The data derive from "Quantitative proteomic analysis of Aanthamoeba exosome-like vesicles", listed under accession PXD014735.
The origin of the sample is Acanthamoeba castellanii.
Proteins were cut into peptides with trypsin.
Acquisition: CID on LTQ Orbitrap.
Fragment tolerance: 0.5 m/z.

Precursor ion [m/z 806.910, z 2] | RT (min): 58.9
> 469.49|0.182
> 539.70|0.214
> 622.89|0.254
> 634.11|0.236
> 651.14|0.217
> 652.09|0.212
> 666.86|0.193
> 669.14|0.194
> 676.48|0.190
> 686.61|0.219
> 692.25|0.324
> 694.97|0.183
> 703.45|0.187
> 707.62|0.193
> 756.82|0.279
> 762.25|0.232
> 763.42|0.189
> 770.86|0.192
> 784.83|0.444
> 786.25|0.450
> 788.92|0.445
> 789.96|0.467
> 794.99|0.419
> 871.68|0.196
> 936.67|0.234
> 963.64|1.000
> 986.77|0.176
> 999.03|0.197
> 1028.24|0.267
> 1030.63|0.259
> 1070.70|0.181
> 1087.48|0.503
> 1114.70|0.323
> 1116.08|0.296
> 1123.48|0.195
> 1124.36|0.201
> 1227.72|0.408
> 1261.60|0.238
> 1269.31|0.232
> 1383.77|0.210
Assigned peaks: nothing assigned
Candidate: no peptide assigned
Observed mass: 1611.805 Da